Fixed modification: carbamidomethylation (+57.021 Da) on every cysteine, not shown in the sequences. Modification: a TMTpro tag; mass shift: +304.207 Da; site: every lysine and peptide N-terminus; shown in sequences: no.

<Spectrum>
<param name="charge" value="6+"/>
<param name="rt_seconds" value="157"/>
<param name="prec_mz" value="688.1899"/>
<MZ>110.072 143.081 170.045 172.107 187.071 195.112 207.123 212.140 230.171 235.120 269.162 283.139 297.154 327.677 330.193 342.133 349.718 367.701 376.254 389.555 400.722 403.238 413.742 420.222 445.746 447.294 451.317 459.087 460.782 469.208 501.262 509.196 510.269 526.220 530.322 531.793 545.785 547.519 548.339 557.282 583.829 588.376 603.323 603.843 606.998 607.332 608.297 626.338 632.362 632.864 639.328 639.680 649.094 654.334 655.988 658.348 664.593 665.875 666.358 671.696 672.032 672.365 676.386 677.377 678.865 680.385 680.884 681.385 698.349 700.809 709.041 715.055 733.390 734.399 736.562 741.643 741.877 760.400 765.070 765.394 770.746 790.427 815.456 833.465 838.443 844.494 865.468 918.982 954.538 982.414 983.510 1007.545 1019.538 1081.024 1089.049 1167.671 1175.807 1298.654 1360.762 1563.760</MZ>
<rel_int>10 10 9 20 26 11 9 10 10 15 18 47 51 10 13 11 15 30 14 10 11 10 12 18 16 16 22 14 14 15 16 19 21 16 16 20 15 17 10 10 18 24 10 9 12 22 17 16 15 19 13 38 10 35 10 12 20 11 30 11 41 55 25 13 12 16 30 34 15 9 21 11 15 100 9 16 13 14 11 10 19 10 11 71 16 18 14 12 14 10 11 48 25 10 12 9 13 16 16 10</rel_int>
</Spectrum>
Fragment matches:
ion	m/z
y1	451.317
y2	588.376
y4	844.494
y7++	583.829
y7+++	389.555
y8++	632.362
y9	1360.762
y9++	680.884
y13+++	607.332
y14+++	639.680
y15++	1007.545
y15+++	672.032
y18+++	770.746
b1	376.254
b2	447.294
b3	548.339
b4	677.377
b5	734.399
b6	833.465
b8	1019.538
y9-NH3++	672.365
b3-H2O	530.322
b6-H2O	815.456
internal PGQ	283.139
internal QPA	297.154
internal QPPP	420.222
internal PPQPH	557.282
internal PPPQPH	654.334
immonium H	110.072
y8++ iso1	632.864
y9++ iso1	681.385
Sequence: AATEGVGEAAQGGEPGQPAQPPPQPHPPPPQQQHK (very high, 99%)
Chemical formula: C168[13C]14H281N49[15N]4O56 | Calculated mass: 4123.1121 Da | Explained intensity: 47% | Bond coverage: 17 of 34 | Protein match: Protein farnesyltransferase/geranylgeranyltransferase type-1 subunit alpha (FNTA, P49354) | Precursor neutral mass: 4123.096 Da

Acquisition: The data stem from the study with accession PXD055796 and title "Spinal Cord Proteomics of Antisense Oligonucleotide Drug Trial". Species of origin: Homo sapiens. Sample details: run type: fraction series; material: spinal cord tissue; extract: high-pH reversed-phase peptide fraction; fraction: 54. The proteins were cleaved with trypsin. The fragmentation method was HCD, and the measurements were made on Orbitrap Astral.